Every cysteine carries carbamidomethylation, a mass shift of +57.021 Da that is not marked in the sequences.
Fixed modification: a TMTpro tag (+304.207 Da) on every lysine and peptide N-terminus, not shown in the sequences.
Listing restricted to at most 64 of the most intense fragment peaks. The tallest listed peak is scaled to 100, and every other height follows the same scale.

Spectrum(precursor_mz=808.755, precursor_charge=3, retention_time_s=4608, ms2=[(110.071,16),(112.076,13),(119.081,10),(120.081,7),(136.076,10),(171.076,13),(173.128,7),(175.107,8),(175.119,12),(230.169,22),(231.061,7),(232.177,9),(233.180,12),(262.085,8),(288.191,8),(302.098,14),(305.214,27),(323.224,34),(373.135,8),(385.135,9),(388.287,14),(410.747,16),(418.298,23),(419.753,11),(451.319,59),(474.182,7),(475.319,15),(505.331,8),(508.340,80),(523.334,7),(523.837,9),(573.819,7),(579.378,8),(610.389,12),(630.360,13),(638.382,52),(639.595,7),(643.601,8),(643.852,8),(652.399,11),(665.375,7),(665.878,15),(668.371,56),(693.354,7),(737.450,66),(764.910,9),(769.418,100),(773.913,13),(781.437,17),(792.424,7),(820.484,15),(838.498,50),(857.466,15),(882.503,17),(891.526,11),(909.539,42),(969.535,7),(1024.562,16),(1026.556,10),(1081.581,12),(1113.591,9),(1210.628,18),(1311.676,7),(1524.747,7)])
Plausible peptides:
  LGYVTADGETSGSITCGK	secure
Modifications: only the fixed ones
Intensity explained: 65%
Backbone bonds with an ion: 17 of 17
Assignments: {"y4": 769.42, "y2": 508.34, "b4": 737.45, "y1": 451.32, "y3": 668.37, "b3": 638.38, "b5": 838.50, "b6": 909.54, "whole tag": 305.21, "b1": 418.30, "b9": 1210.63, "y5": 882.50, "b7": 1024.56, "b2": 475.32, "b5-H2O": 820.48, "DGE internal": 302.10, "a3": 610.39, "b8": 1081.58, "b6-H2O": 891.53, "immonium Y": 136.08, "y7": 1026.56, "y8": 1113.59, "TC internal": 262.09, "ADGE internal": 373.14, "y6": 969.54, "b13-H2O": 1524.75, "b10": 1311.68}

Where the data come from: The biological material was derived from Homo sapiens. The digest was prepared with trypsin. Precursors were fragmented using HCD; instrument: Orbitrap Exploris 480.